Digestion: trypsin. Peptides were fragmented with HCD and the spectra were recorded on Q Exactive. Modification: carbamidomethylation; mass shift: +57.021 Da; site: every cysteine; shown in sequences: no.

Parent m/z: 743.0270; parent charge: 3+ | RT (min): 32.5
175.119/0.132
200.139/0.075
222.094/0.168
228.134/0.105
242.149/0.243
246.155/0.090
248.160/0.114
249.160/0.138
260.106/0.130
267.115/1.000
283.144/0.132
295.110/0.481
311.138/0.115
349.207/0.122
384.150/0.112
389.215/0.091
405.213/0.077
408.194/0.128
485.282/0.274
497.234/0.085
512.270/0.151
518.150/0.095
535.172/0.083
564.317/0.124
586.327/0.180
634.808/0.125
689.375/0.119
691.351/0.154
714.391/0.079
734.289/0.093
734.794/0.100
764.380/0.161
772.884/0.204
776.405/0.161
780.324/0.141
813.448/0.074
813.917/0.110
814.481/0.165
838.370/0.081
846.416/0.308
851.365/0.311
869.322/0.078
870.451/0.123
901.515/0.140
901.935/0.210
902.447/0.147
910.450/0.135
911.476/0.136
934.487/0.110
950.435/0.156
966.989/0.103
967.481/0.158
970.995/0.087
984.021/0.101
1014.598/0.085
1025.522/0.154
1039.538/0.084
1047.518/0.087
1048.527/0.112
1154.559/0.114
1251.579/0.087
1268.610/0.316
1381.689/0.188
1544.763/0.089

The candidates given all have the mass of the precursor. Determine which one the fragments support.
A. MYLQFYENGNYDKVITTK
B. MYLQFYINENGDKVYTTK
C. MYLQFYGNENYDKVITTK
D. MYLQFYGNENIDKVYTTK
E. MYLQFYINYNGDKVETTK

Answer B: MYLQFYINENGDKVYTTK. How many b and y ions does each candidate match? 12 for A, 18 for B, 12 for C, 13 for D and 15 for E.

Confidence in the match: confident
Identified fragments: IN-CO internal (200.139), IN internal (228.134), LQ internal (242.149), y2 (248.160), a2 (267.115), FY-CO internal (283.144), b2 (295.110), FY internal (311.138), y3 (349.207), LQF internal (389.215), YLQ internal (405.213), b3 (408.194), y4 (512.270), y11 2+ (634.808), y12 2+ (691.351), y13-NH3 2+ (764.380), y13 2+ (772.884), y14 2+ (846.416), y15-NH3 2+ (901.935), y15 2+ (910.450), y8 (911.476), y16 2+ (966.989), y9 (1025.522), y17 2+ (1048.527), y10 (1154.559), y11-NH3 (1251.579), y11 (1268.610), y12 (1381.689), y13 (1544.763)